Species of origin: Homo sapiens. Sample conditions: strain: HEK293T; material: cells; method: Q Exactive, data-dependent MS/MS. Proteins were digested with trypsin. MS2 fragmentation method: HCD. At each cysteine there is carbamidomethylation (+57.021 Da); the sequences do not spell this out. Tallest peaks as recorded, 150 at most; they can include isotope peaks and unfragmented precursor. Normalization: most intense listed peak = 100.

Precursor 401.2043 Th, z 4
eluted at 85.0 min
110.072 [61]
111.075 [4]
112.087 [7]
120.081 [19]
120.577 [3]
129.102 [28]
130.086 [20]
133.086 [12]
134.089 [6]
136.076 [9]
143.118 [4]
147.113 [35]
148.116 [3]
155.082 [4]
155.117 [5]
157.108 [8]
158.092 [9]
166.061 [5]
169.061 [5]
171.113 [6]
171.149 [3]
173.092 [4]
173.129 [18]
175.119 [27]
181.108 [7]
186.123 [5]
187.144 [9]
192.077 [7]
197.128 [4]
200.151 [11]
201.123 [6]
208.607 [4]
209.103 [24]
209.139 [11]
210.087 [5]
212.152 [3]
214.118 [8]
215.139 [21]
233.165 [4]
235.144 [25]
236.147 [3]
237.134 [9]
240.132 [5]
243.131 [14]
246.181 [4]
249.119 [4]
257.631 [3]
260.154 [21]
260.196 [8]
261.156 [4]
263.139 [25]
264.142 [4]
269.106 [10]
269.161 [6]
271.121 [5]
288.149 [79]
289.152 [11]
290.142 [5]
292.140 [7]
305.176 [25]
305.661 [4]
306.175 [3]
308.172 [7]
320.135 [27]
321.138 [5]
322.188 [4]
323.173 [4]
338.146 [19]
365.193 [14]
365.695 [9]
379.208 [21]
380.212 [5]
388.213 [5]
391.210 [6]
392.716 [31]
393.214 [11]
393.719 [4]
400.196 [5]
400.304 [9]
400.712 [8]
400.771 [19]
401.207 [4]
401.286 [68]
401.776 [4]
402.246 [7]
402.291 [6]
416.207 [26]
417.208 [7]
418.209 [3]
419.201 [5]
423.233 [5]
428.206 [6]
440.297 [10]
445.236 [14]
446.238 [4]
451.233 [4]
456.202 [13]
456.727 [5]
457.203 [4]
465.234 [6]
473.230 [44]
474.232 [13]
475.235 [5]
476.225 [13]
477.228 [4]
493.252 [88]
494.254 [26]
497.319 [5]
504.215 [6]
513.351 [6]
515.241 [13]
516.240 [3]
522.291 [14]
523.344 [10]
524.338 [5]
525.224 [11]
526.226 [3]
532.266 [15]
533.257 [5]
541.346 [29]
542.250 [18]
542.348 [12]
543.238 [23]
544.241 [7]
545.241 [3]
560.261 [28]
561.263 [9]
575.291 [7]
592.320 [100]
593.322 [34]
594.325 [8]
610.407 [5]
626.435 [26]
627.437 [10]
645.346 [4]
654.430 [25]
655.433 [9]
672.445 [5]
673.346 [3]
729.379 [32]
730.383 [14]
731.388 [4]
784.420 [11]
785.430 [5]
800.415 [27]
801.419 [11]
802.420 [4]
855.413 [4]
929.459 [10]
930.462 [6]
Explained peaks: imm(H) 110.072; imm(H)+i 111.075; imm(R-NH3) 112.087; imm(F) 120.081; y1-H2O 157.108; y1-NH3 158.092; internal SL-CO 173.129; y1 175.119; internal AH-CO 181.108; internal VN-CO 186.123; internal SL 201.123; b3^2 208.607; internal AH 209.103; internal HV-CO 209.139; internal VN 214.118; internal HV 237.134; a2 260.154; a2+i 261.156; b2-NH3 271.121; b2 288.149; b2+i 289.152; internal AHV 308.172; internal EAH-H2O 320.135; internal EAH-H2O+i 321.138; y2 322.188; internal EAH 338.146; y6^2 365.193; y6^2+i 365.695; y3 379.208; y3+i 380.212; a3 388.213; parent^4 401.207; b3 416.207; b3+i 417.208; internal VNGF 418.209; b8-H2O^2 428.206; a4 445.236; a4+i 446.238; internal LEAH 451.233; b4-NH3 456.202; b4-NH3+i 457.203; y8^2 465.234; b4 473.230; b4+i 474.232; b4+2i 475.235; y4-NH3 476.225; y4-NH3+i 477.228; y4 493.252; y4+i 494.254; a5 532.266; b5-H2O 542.250; b5-NH3 543.238; b5-NH3+i 544.241; b5-NH3+2i 545.241; b5 560.261; b5+i 561.263; y5-NH3 575.291; y5 592.320; y5+i 593.322; y5+2i 594.325; a6 645.346; b6 673.346; y6 729.379; y6+i 730.383; y6+2i 731.388; y7 800.415; y7+i 801.419; y7+2i 802.420; b8-H2O 855.413; y8 929.459; y8+i 930.462
Candidate: RMQGSLEAHVNGFR
Reliability: 99%
Mods: none | Mass error: -0.7 ppm | Bond coverage: 12 of 13 | Source protein: FACT complex subunit SPT16 (SUPT16H, Q9Y5B9) | Measured neutral mass: 1600.788 Da | Order taken from the database: R1-M2